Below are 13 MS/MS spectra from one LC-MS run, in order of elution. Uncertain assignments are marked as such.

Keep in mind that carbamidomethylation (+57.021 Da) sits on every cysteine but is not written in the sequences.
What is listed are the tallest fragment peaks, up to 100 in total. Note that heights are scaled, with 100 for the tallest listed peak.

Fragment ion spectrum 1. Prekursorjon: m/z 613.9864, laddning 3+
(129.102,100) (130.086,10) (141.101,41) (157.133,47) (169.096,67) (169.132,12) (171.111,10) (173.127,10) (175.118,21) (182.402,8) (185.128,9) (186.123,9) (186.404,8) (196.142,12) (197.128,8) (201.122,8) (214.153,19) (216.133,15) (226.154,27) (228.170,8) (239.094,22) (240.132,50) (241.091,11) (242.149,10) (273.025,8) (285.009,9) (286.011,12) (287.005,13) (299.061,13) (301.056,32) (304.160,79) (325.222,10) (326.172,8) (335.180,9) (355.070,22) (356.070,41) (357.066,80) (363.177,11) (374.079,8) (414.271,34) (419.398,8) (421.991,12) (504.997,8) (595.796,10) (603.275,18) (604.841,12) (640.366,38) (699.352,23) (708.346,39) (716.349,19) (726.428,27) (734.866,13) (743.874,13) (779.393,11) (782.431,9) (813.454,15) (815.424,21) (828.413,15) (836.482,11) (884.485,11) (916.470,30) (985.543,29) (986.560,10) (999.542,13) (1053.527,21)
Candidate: AIPAAPGAHHTVLSPDER picked at isotope +1
Posterior probability: 99%
Close rivals: none close
Chemical formula: C80H127N25O25
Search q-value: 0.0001
Species: Nitrospira moscoviensis
What each peak is: y1 (175.118), y2 (304.160), y5 (603.275), y6 (716.349), y7 (815.424), y8 (916.470), y9 (1053.527), y10++ (595.796), y13++ (708.346), y14++ (743.874), y15++ (779.393), b2 (185.128), y13-H2O++ (699.352), y14-H2O++ (734.866), a2 (157.133), internal PAA (240.132), internal PGAH (363.177)

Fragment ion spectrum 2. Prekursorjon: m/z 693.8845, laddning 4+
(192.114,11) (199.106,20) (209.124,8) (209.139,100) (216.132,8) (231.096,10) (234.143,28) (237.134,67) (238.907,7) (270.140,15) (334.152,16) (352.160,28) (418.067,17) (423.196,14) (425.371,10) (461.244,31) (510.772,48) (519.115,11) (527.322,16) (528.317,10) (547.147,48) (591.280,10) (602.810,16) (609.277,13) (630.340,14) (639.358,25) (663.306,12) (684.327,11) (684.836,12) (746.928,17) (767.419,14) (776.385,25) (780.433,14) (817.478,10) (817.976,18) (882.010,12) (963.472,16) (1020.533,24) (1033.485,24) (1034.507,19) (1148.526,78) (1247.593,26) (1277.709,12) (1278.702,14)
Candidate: TPAKGEPVKTEAALTPTPRPTTPPVSK picked at isotope +1
Posterior probability: 85%
Close rivals: none close
Chemical formula: C123H207N33O39
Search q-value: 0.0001
Species: Nitrospira moscoviensis
What each peak is: y2 (234.143), y5 (527.322), y12 (1277.709), y12++ (639.358), y16++ (817.478), b2 (199.106), b3 (270.140), b8 (780.433), y2-H2O (216.132), y25-NH3++ (1278.702), y16++ isotope (817.976)

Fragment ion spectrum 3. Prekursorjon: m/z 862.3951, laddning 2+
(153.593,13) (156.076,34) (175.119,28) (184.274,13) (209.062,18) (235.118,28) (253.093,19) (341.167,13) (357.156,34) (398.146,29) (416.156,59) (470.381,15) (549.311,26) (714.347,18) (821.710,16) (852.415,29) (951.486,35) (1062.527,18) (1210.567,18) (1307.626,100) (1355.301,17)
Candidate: YDHPMQVTSDQVFR picked at isotope +1
Posterior probability: 90%
Close rivals: none close
Chemical formula: C75H111N21O24S
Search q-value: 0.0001
Species: Nitrospira moscoviensis
What each peak is: y1 (175.119), y4 (549.311), y7 (852.415), y8 (951.486), y10 (1210.567), y11 (1307.626), b3 (416.156), y9-NH3 (1062.527), y12-NH3++ (714.347), b3-H2O (398.146), internal HP (235.118), internal DH (253.093), internal PMQ (357.156)

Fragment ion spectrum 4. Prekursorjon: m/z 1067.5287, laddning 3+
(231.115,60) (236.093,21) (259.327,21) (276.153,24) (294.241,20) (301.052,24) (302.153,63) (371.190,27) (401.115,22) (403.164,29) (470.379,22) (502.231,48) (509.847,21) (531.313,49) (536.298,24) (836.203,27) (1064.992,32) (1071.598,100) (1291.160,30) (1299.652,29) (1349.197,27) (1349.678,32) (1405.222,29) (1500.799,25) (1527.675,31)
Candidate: VMAAEVGGTGGGRPEMAQAGGKDPSKLDAALEK picked at isotope +2
Posterior probability: 55%
Close rivals: VMAAEVGGTGGGRPEMAQ[+0.9840]AGGKDPSKLDAALEK picked at isotope +1 (prob. 5%)
What each peak is (top candidate): y2 (276.153), y5 (531.313), y10 (1071.598), y10++ (536.298), y27++ (1299.652), y28++ (1349.197), b2 (231.115), b3 (302.153), b5 (502.231), internal AAEV (371.190), internal MAAE (403.164)

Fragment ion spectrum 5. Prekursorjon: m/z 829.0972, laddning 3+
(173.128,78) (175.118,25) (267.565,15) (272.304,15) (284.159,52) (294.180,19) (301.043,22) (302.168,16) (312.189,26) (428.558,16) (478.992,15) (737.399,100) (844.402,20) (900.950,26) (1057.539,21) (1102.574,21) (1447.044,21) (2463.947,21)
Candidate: SITAPTLIVQGDADEHVPLHQSR picked at isotope +1
Posterior probability: 90%
Close rivals: none close
Chemical formula: C107H174N32O36
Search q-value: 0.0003
Species: Nitrospira moscoviensis
What each peak is: y1 (175.118), y6 (737.399), y9 (1102.574), y15++ (844.402), y16++ (900.950), b3 (302.168), b3-H2O (284.159), a2 (173.128), internal PTL-H2O (294.180), internal PTL (312.189)

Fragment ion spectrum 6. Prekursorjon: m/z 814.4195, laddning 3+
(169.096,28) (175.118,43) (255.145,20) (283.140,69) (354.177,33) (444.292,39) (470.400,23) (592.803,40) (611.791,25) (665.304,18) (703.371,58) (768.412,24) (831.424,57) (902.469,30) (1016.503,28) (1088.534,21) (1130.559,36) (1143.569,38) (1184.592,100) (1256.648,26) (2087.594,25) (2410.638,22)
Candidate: WKDDKIEVEIPANAQSGDVAVR picked at isotope +1
Posterior probability: 90%
Close rivals: none close
Chemical formula: C106H170N30O36
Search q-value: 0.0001
Species: Nitrospira moscoviensis
What each peak is: y1 (175.118), y4 (444.292), y7 (703.371), y8 (831.424), y9 (902.469), y10 (1016.503), y12 (1184.592), y12++ (592.803), b9 (1143.569), b10 (1256.648), b6-H2O (768.412), internal PA (169.096), internal PAN (283.140), internal PANA (354.177)

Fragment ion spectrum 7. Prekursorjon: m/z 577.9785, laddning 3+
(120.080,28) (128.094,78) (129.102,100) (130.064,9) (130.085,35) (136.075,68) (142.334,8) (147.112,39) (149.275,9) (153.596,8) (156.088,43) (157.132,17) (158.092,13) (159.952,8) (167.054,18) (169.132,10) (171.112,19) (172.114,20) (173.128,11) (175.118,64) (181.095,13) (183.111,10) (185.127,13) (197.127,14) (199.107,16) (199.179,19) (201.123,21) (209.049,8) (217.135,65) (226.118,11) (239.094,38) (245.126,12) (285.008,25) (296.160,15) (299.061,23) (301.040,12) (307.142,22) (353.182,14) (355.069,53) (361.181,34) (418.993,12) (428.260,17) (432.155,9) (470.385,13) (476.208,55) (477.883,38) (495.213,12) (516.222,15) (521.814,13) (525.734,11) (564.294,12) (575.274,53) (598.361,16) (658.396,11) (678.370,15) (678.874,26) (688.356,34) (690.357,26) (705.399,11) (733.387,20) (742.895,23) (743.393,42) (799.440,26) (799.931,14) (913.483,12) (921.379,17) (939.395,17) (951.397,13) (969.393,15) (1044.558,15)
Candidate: KVGEYGVPTLIVN[+0.9840]GER
Posterior probability: 90%
Close rivals: none close
Chemical formula: C77H126N20O25
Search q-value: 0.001
Species: Nitrospira moscoviensis
What each peak is: y1 (175.118), y3 (361.181), y3++ (181.095), y4 (476.208), y5 (575.274), y6 (688.356), b7 (733.387), b10 (1044.558), y1-NH3 (158.092), b4-NH3++ (199.107), b9-H2O (913.483), immonium Y (136.075)

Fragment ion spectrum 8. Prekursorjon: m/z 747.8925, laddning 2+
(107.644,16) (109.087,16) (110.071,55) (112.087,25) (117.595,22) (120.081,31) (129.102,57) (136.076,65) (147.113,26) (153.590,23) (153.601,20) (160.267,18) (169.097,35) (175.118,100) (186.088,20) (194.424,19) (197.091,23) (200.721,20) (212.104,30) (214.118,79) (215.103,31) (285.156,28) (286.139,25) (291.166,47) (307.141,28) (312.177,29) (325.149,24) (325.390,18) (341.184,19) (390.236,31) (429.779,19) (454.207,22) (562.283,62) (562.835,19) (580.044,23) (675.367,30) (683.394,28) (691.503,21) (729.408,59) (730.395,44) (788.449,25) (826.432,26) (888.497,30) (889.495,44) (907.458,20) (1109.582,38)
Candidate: VNATGYTILGN[+0.9840]VSGK
Posterior probability: 98%
Close rivals: none close
Chemical formula: C65H107N17O23
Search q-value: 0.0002
Species: Nitrospira moscoviensis
What each peak is: y1 (147.113), y3 (291.166), y4 (390.236), y6 (562.283), y7 (675.367), y8 (788.449), y9 (889.495), y11 (1109.582), b2 (214.118), b3 (285.156), y1-H2O (129.102), b2-NH3 (197.091), internal LGN[+0.9840] (286.139), immonium Y (136.076)

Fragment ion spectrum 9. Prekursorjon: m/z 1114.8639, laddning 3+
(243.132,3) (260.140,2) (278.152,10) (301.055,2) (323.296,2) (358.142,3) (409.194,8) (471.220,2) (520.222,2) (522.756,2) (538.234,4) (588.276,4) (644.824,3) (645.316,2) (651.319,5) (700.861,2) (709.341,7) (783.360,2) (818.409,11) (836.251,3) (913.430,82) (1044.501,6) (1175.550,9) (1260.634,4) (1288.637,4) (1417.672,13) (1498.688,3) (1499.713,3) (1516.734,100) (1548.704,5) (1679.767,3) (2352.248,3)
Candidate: unassigned

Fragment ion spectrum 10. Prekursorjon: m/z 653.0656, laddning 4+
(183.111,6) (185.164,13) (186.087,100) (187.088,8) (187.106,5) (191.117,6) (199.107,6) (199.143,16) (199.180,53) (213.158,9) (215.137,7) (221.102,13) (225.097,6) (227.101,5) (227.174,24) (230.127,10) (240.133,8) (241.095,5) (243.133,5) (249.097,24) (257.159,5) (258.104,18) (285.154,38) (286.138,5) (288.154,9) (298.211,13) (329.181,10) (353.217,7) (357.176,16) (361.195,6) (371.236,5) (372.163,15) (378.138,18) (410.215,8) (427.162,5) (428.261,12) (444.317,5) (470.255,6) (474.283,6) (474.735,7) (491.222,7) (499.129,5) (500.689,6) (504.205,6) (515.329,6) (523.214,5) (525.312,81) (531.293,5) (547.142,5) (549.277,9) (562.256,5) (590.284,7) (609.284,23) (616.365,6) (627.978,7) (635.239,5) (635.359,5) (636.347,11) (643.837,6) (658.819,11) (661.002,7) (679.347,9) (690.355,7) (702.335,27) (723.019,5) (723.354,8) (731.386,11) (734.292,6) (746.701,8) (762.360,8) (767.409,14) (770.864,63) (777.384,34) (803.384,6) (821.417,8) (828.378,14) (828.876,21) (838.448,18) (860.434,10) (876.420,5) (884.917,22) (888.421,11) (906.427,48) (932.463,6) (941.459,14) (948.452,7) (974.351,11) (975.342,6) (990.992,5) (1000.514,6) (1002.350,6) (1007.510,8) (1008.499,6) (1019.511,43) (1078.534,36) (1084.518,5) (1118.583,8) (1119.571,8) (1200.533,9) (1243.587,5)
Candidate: NAWAADVIIDHSVPGN[+0.9840]ENRPNYR
Posterior probability: 90%
Close rivals: none close
Chemical formula: C113H169N35O37
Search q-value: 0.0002
Species: Nitrospira moscoviensis
What each peak is: y4 (549.277), y6++ (410.215), y7 (948.452), y7++ (474.735), y10++ (609.284), y11++ (658.819), y12++ (702.335), y13++ (770.864), y14++ (828.378), y15++ (884.917), y15+++ (590.284), y16++ (941.459), y16+++ (627.978), y17++ (990.992), y17+++ (661.002), y19+++ (723.019), y20+++ (746.701), b2 (186.087), b3 (372.163), y10-NH3 (1200.533), y13-NH3++ (762.360), y16-H2O++ (932.463), internal ADV (286.138), internal AADV (357.176), b2 isotope (187.088), y19+++ isotope (723.354), y14++ isotope (828.876)

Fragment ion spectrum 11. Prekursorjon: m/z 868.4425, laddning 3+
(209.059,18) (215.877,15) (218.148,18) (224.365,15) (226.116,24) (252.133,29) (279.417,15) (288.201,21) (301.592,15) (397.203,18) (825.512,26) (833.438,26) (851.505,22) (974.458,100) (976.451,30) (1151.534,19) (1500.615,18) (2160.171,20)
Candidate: IDPAPAPISAQPATAVQPEEMAELR picked at isotope +1
Posterior probability: 60%
Close rivals: none close
What each peak is: y2 (288.201), y8 (974.458), b4 (397.203)

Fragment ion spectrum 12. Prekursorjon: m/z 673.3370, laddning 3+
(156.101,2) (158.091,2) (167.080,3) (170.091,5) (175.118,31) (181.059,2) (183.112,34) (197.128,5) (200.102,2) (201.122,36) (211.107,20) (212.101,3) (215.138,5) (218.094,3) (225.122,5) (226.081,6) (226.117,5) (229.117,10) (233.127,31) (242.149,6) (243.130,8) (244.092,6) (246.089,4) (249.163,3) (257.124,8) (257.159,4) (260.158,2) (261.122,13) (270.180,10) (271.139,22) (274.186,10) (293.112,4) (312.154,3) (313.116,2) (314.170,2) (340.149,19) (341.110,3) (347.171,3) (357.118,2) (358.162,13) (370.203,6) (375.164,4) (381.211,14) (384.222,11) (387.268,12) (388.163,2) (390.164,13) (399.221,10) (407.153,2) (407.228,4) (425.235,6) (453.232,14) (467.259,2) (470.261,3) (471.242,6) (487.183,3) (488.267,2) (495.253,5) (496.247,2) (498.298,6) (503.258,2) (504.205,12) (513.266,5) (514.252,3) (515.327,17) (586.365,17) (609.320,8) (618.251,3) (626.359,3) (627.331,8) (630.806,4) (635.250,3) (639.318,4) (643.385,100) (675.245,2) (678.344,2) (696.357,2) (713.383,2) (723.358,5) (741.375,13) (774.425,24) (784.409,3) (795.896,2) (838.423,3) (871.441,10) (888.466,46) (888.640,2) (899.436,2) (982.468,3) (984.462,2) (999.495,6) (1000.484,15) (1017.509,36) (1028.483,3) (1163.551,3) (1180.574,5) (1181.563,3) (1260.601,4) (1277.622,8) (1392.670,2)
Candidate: EVELK[+27.9949]NPYENMGAQLVR
Posterior probability: 90%
Close rivals: none close
Chemical formula: C87H140N24O29S
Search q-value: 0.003
Species: Nitrospira moscoviensis
What each peak is: y1 (175.118), y2 (274.186), y3 (387.268), y4 (515.327), y5 (586.365), y6 (643.385), y7 (774.425), y8 (888.466), y9 (1017.509), y10 (1180.574), y11 (1277.622), y11++ (639.318), b2 (229.117), b3 (358.162), b4 (471.242), b5 (627.331), b5++ (314.170), b6 (741.375), b7 (838.423), y1-NH3 (158.091), y2-NH3 (257.159), y4-NH3 (498.298), y6-NH3 (626.359), y8-NH3 (871.441), y9-H2O (999.495), y9-NH3 (1000.484), y10-NH3 (1163.551), y11-NH3 (1260.601), y11-NH3++ (630.806), b2-H2O (211.107), b3-H2O (340.149), b4-H2O (453.232), b5-H2O (609.320), b6-H2O (723.358), b8-NH3 (984.462), a2 (201.122), a6 (713.383), internal AQ (200.102), internal NP (212.101), internal EL-CO (215.138), internal NM-CO (218.094), internal EL-H2O (225.122), internal EN-H2O (226.081), internal PY-CO (233.127), internal QL (242.149), internal EL (243.130), internal EN (244.092), internal NM (246.089), internal GAQ (257.124), internal PY (261.122), internal LK[+27.9949] (270.180), internal K[+27.9949]N (271.139), internal YE (293.112), internal NPY (375.164), internal ELK[+27.9949]-H2O (381.211), internal LK[+27.9949]N (384.222), internal MGAQ (388.163), internal PYE (390.164), internal ELK[+27.9949] (399.221), internal YEN (407.153), internal NPYE (504.205), internal ELK[+27.9949]N (513.266), internal PYENM (635.250)

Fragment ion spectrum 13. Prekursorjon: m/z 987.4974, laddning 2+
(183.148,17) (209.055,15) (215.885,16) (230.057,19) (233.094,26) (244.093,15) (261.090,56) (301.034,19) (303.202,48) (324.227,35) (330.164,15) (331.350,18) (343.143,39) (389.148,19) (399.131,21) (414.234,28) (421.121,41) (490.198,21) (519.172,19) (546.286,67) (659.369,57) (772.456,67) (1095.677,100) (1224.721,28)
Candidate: MECSLEEPLILINEK[+27.9949]K
Posterior probability: 80%
Close rivals: MECSLEEPLILINEKK[+27.9949] (prob. 10%)
Species: Nitrospira moscoviensis
What each peak is (top candidate): y2 (303.202), y4 (546.286), y5 (659.369), y6 (772.456), y9 (1095.677), y10 (1224.721), b2 (261.090), b3 (421.121), y3-H2O (414.234), a2 (233.094), internal NE (244.093), internal PLI (324.227), internal SLE (330.164), internal ECSL (490.198)

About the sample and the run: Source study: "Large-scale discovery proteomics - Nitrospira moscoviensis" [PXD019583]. The sample material stems from Nitrospira moscoviensis. Proteolytic enzyme: trypsin. The mass spectrometer was Q Exactive.